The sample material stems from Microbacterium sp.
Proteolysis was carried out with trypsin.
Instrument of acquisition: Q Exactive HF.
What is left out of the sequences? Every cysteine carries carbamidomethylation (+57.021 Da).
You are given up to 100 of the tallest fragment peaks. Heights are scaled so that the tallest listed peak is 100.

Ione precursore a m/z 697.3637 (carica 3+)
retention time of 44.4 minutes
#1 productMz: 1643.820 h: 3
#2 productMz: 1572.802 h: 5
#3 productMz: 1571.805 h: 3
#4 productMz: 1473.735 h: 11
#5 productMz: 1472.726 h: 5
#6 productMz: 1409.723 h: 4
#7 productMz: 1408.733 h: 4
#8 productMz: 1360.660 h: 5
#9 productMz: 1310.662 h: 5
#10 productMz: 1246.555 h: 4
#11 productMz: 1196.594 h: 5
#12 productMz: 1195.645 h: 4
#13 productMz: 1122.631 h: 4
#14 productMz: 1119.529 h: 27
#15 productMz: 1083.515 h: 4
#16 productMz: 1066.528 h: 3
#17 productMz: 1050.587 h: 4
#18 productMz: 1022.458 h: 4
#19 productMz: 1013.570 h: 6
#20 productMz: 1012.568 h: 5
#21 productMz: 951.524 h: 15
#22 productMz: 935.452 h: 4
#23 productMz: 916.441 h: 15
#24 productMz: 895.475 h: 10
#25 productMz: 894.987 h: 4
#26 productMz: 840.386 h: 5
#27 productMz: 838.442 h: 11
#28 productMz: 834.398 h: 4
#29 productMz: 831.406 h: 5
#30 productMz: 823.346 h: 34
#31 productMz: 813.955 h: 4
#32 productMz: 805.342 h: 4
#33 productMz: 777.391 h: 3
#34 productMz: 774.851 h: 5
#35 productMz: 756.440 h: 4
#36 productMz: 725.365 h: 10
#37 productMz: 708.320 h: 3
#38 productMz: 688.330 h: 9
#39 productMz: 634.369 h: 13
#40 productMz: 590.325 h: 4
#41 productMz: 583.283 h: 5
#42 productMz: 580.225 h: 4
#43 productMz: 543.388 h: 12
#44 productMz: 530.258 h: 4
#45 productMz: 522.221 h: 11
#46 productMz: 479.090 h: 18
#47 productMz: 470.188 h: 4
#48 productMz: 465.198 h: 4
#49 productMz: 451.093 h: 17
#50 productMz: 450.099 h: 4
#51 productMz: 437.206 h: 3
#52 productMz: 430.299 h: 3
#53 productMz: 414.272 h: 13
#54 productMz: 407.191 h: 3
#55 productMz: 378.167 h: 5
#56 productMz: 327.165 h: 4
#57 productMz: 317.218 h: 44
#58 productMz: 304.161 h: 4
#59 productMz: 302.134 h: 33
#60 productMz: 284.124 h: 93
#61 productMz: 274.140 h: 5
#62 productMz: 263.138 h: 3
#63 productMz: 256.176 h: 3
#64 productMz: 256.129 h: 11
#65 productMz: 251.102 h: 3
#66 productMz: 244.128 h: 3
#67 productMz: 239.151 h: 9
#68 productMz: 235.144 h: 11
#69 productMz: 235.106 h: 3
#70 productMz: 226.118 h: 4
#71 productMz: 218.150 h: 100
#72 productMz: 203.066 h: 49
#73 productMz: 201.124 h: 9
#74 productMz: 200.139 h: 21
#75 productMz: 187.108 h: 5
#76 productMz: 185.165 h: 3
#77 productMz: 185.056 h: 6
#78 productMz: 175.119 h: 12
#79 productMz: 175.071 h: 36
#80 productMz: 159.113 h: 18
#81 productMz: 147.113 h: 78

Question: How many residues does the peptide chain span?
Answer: 19 residues long.

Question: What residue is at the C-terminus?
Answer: Lysine, K.

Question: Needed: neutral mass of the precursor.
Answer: The neutral mass is 2089.069 Da, from (m/z − 1.00728) × 3.

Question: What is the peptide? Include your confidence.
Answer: DSVYDKDVRPGEADLIVAK
P(correct): 0.99
Lower-ranked matches: none

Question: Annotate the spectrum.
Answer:
147.113,y1
218.150,y2
317.218,y3
159.113,y3^2
430.299,y4
543.388,y5
1012.568,y10
634.369,y12^2
203.066,b2
302.134,b3
465.198,b4
580.225,b5
708.320,b6
823.346,b7
200.139,y2-H2O
201.124,y2-NH3
185.056,b2-H2O
284.124,b3-H2O
805.342,b7-H2O
175.071,a2
274.140,a3
437.206,a4
187.108,SV internal
235.144,VY-CO internal
244.128,DK internal
256.176,VR internal
263.138,VY internal
378.167,VYD internal
407.191,YDK internal
470.188,PGEAD internal
522.221,YDKD internal
1013.570,y10 M+1

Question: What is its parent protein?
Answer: Replicative DNA helicase (MLI01_02240, A0A4Y4B393, Microbacterium maritypicum), residues 409 to 427; it is shared, with other genes numbering 1.